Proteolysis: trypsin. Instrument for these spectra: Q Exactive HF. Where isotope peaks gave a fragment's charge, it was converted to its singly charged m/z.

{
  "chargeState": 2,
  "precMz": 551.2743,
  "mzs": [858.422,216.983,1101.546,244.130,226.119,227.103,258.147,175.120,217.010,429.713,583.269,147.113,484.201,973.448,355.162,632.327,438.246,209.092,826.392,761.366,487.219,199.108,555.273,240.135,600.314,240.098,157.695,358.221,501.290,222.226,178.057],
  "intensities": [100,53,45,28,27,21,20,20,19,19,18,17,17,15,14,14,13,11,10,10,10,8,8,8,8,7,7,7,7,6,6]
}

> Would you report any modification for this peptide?
No, nothing to report.

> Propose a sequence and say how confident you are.
KDPEQEVEK
Certainty: very strong, 99%

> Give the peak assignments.
y1+ = 147.113, b2-H2O+ = 226.119, b2-NH3+ = 227.103, b2+ = 244.130, y2-H2O+ = 258.147, b6-H2O++ = 355.162, y7++ = 429.713, int PEQE = 484.201, y8++ = 487.219, int PEQEV = 583.269, y5+ = 632.327, y6+ = 761.366, b7+ = 826.392, y7+ = 858.422, y8+ = 973.448, parent+ = 1101.546

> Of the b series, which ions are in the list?
b2 and b7.

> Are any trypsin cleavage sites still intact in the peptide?
1: after K1.

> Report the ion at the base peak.
You are looking at y7+ at m/z 858.422, which corresponds to the last 7 residues (PEQEVEK), charge 1+.

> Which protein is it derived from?
Serrate RNA effector molecule homolog (SRRT, Q9BXP5), residues 691 to 699.